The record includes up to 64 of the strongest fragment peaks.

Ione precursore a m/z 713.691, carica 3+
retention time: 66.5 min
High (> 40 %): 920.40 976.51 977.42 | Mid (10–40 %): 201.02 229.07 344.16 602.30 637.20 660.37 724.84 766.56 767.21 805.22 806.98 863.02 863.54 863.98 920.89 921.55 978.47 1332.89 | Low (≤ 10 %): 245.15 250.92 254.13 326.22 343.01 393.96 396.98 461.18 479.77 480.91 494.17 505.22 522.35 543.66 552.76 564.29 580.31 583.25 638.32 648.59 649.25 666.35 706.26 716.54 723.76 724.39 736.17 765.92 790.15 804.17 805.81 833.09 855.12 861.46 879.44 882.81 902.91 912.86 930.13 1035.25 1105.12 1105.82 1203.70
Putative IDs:
#1 ADLDDYNEVKPITTELFR, probability 99%
Modifications: none
Calculated mass: 2138.0532 Da
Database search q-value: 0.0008
Taxon: Arabidopsis thaliana
Specificity: one end was not made by the enzyme
Ions assigned: y9^2 552.76, y4 564.29, y10^2 602.30, y12^2 723.76, y6 766.56, y13^2 805.22, y7-18 861.46, y14^2 863.02, y7 879.44, y15^2 920.40, y8 976.51, b9 1035.25, y10 1203.70, y11 1332.89

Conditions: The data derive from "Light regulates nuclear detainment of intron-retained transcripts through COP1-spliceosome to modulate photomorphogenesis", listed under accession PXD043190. This sample is of Arabidopsis thaliana origin. The proteins underwent trypsin digestion. Instrument: Orbitrap Fusion; fragmentation: HCD. Fragments were measured at unit resolution, so match them within 0.5 m/z.